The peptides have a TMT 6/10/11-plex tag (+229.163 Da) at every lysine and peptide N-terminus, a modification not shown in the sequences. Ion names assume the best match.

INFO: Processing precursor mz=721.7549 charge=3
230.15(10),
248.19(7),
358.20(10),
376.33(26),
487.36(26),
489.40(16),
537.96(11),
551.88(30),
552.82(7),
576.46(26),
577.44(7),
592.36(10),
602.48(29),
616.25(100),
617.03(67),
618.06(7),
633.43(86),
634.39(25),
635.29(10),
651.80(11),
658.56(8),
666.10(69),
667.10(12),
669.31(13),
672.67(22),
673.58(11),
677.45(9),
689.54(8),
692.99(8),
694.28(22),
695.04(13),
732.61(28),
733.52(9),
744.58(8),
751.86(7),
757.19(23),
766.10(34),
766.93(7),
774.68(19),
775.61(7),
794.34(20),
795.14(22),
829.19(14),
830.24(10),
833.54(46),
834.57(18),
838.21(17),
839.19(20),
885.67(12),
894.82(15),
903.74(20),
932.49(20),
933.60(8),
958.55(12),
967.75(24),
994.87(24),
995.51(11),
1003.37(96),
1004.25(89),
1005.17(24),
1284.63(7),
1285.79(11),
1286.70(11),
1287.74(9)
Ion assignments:
- 376.33: y1
- 489.40: y2
- 576.46: y3
- 633.43: y4
- 732.61: y5
- 833.54: y6
- 932.49: y7
- 774.68: y10++
- 839.19: y11++
- 903.74: y12++
- 358.20: b1
- 551.88: b5++
- 666.10: b7++
- 766.10: b9++
- 794.34: b10++
- 838.21: b11++
- 757.19: b9-H2O++
- 829.19: b11-H2O++
- 885.67: b12-H2O++
- 487.36: b2 or b4++
- 616.25: b3 or b6++
- 894.82: b12++ or y12-H2O++
- 577.44: y3 13C
- 634.39: y4 13C
- 733.52: y5 13C
- 834.57: y6 13C
- 933.60: y7 13C
Ranked matches:
1) QEEKEEVTVGSLK (99%)
Modified residues: only the fixed ones
Theoretical neutral mass: 2162.2403 Da
Mass error: +1.2 ppm
Explained intensity: 52%
Source protein: Stimulator of interferon genes protein (STING1, Q86WV6)
Species: Homo sapiens
Observed mass: 2162.243 Da
Residues the ladder does not order: K4-E5

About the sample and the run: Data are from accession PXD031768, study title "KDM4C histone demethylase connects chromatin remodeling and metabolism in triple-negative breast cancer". The sample material stems from Homo sapiens. The sample: extract: KDM4C chromatin immunoprecipitation (RIME). The proteins had been digested by trypsin. Tandem mass spectra were obtained on LTQ Orbitrap Velos by means of CID fragmentation. Low-resolution MS/MS; allow 0.5 m/z on fragment masses.